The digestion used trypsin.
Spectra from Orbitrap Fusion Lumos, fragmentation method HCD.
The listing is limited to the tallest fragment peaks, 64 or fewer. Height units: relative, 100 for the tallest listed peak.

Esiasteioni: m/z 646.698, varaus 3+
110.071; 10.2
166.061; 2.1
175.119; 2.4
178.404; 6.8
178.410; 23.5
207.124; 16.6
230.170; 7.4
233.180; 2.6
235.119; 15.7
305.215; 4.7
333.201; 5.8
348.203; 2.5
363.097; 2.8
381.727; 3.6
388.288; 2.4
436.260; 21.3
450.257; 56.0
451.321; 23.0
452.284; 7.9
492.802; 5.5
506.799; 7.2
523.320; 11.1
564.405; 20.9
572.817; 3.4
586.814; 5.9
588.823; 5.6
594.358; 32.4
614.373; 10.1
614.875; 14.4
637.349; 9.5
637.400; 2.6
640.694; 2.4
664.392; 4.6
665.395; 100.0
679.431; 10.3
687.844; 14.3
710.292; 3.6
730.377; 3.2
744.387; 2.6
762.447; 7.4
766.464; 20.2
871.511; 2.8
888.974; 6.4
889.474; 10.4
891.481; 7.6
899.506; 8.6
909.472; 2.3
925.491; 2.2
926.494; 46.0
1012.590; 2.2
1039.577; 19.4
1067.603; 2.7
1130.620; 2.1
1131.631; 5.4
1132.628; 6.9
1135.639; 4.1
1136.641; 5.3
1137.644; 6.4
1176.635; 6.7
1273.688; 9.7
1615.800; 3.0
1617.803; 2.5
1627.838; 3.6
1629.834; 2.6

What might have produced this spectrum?
[TMTpro]-FAAAPHIC[Carbamidomethyl]SDLK[TMTpro]
Chance of being right: 99%
Lower-ranked matches: nothing close

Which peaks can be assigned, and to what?
110.071 (immonium H) | 207.124 (PH-CO internal) | 235.119 (PH internal) | 305.215 (intact tag) | 348.203 (PHI internal) | 363.097 (C[Carbamidomethyl]SD internal) | 450.257 (b6++) | 451.321 (y1) | 452.284 (b1) | 506.799 (b7++) | 523.320 (b2) | 564.405 (y2) | 586.814 (b8++) | 588.823 (y7++) | 594.358 (b3) | 637.349 (y8++) | 637.400 (a4) | 640.694 (p-H2O+++) | 665.395 (b4) | 679.431 (y3) | 687.844 (b10++) | 710.292 (PHIC[Carbamidomethyl]SD internal) | 744.387 (b11++) | 762.447 (b5) | 766.464 (y4) | 871.511 (a6) | 899.506 (b6) | 909.472 (y5-NH3) | 926.494 (y5) | 1012.590 (b7) | 1039.577 (y6) | 1176.635 (y7) | 1273.688 (y8)